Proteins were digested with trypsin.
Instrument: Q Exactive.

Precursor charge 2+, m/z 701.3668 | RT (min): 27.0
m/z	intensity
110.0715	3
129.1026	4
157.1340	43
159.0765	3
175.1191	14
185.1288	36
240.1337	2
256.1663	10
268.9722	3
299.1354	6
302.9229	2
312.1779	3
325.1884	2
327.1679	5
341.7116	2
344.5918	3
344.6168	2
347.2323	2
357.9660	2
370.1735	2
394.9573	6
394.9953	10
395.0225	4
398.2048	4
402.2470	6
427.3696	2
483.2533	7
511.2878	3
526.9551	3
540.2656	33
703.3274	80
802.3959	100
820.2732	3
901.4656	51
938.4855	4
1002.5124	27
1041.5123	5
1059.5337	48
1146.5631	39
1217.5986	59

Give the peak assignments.
802.3959 -> y7, 703.3274 -> y6, 1217.5986 -> y12, 901.4656 -> y8, 1059.5337 -> y10, 157.1340 -> a2, 1146.5631 -> y11, 185.1288 -> b2, 540.2656 -> y5, 1002.5124 -> y9, 175.1191 -> y1, 256.1663 -> b3, 483.2533 -> b6-H2O, 312.1779 -> y2, 159.0765 -> int AS, 110.0715 -> immonium H, 325.1884 -> b4-H2O

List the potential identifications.
#1 AIASGTVVYGGNHR 99%